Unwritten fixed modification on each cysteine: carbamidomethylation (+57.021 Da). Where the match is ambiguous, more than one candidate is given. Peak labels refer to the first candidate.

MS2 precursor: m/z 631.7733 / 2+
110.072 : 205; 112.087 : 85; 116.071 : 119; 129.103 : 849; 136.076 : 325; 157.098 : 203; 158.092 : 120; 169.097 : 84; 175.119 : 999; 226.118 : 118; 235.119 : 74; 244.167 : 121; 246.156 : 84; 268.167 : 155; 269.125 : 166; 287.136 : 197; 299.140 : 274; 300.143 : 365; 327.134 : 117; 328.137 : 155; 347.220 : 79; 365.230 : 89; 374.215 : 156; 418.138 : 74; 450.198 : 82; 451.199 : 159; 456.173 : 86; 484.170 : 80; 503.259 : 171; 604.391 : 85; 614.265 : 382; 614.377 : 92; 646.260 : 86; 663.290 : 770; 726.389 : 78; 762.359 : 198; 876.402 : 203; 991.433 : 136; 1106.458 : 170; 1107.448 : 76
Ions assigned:
imm R-NH3 112.09
a(2) 129.10
b(2) 157.10
y(1)-NH3 158.09
y(1) 175.12
y(2) 246.16
y(3) 374.22
int(CEQ) 418.14
b(5)-NH3 484.17
y(4) 503.26
y(5)-NH3 646.26
y(5) 663.29
y(6) 762.36
y(7) 876.40
y(8) 991.43
y(9) 1106.46
Sequence: GVDDNVCEQAR
Est. probability: 99%
Monoisotopic mass: 1261.5357 Da
Precursor error: -2.9 ppm
Matched intensity: 54%
Neutral mass: 1261.532 Da
Stretches of unproven order: G1-V2

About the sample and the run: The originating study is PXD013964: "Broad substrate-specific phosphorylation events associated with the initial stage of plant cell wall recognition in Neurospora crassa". Sample source (organism): Neurospora crassa. Sample conditions: strain: FGSC 2489; genotype: wild type; medium: Vogel's salts, pre-grown on 2% sucrose; treatment: cellobiose; dose: 0.5%; time: 2 minute. Peptides were produced with trypsin as the protease. Instrument: Q Exactive.